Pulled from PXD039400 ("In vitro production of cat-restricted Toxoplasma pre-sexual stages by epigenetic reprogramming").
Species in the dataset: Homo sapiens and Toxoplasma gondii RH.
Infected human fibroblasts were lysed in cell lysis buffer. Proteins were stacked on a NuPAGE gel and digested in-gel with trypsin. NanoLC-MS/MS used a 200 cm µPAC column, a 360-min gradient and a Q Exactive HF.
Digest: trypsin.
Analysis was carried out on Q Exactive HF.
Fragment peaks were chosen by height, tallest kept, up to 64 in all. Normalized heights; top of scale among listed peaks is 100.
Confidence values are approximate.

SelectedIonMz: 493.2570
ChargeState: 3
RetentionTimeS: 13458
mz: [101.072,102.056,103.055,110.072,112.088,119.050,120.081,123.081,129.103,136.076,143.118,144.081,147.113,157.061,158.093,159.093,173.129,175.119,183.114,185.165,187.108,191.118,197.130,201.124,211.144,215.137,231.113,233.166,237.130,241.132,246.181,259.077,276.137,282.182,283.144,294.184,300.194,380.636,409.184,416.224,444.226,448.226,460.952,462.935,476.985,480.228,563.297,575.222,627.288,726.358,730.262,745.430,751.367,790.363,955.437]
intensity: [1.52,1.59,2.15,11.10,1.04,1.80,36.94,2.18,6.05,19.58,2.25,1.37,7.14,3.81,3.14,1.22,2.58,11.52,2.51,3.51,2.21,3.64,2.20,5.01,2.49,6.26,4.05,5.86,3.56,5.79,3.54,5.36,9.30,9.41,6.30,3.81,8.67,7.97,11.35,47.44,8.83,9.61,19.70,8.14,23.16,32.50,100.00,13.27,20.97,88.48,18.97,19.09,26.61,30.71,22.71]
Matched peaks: 101.07 [imm. Q] | 112.09 [imm. R-NH3] | 120.08 [imm. F] | 136.08 [imm. Y] | 158.09 [y1-NH3+] | 175.12 [y1+] | 276.14 [b2+] | 282.18 [internal SVL-H2O] | 300.19 [internal SVL] | 409.18 [y3+] | 416.22 [y4-CH4SO+] | 444.23 [b4-H2O+] | 480.23 [y4+] | 563.30 [y5-CH4SO+] | 627.29 [y5+] | 726.36 [y6-CH4SO+] | 790.36 [y6+]
Suggested sequence: FQSVLIYFASM(ox)R [99%]
Modifications: oxidation on M11
Elemental formula: C69H104N16O18S
Mass error: +3.8 ppm
Bonds covered: 6 of 11
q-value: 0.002
Precursor neutral mass: 1476.749 Da
Order not fixed by the main ion series: F1-Q2, S3-I6, S10-M11